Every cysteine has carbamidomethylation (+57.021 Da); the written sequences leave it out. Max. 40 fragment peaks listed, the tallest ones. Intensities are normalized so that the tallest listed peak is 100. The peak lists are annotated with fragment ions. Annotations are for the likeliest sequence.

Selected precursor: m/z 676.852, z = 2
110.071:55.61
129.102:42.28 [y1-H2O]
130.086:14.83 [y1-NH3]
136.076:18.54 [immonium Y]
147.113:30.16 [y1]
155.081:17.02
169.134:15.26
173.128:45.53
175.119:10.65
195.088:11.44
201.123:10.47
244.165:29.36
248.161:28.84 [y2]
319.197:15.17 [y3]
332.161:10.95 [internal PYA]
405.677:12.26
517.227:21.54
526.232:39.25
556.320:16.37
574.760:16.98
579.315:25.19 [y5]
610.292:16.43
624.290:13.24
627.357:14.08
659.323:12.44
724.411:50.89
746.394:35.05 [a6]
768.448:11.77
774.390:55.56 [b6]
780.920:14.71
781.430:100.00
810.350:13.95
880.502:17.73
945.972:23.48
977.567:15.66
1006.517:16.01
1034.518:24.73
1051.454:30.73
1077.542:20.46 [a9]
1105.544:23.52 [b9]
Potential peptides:
#1 FRDQQVPYATK (confidence 0.90)
PTMs: none
Chemical formula: C61H93N17O18
Calculated mass: 1351.6884 Da
Bond coverage: 4 of 10
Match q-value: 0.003
Observed mass: 1351.689 Da

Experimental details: Proteins were digested with trypsin. Instrument used: Orbitrap Exploris 480.